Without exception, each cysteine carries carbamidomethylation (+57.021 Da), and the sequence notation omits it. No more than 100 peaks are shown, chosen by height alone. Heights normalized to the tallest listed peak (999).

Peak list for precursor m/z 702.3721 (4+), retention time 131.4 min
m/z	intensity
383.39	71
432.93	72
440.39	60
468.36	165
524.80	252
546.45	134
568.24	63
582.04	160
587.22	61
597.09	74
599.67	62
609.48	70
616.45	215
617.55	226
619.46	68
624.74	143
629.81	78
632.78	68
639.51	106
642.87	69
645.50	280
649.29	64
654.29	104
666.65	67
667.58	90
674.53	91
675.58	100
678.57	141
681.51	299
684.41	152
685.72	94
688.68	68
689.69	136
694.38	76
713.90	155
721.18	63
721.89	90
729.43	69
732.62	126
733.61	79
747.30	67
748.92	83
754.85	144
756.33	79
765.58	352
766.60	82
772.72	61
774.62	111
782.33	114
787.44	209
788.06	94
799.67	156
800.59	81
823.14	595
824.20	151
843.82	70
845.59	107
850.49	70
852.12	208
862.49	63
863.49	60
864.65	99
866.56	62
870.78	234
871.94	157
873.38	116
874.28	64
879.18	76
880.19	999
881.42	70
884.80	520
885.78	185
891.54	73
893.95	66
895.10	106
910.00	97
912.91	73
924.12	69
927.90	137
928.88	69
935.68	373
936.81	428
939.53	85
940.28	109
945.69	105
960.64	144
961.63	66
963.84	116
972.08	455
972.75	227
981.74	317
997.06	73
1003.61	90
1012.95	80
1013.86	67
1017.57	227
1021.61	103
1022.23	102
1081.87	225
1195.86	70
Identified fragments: 440.39 [b4], 468.36 [b9^2], 546.45 [y4], 582.04 [b11^2], 617.55 [b12^2], 645.50 [y5], 666.65 [b6], 713.90 [y12^2], 765.58 [b7], 766.60 [b7 iso1], 774.62 [y6], 787.44 [y13^2], 823.14 [y14^2 or y22^3], 845.59 [y7], 864.65 [b8], 880.19 [y15^2], 924.12 [b17^2], 935.68 [b9], 936.81 [y16^2], 960.64 [y8], 961.63 [y8 iso1], 972.08 [y17^2], 981.74 [b18^2], 1021.61 [y18^2], 1081.87 [b20^2], 1195.86 [b22^2]
Candidate sequences:
- K[+8.0142]FGVEPVVAINAFIHDTDAEVEYVK[+8.0142] (prob. 0.99)
PTMs: a heavy SILAC label on K1 and a heavy SILAC label on K25
Share of listed intensity explained: 42%
Bonds covered: 15 of 24
Protein match: Formate--tetrahydrofolate ligase (fhs, A6QHR5)
Organism: Staphylococcus aureus
Observed mass: 2805.459 Da
Residues whose order the peaks leave open: K1-V4, E5-P6, I14-T17, Y23-K25

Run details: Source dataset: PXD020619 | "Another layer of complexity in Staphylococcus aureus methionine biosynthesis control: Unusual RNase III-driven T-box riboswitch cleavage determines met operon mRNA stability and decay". The sample analysed here came from Staphylococcus aureus subsp. aureus str. Newman. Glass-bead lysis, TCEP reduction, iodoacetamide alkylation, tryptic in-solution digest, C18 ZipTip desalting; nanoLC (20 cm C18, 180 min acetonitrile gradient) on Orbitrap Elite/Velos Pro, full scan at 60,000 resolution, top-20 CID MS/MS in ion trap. Cleaved with trypsin. Fragmented by CID. Fragment m/z values are accurate only to about 0.5.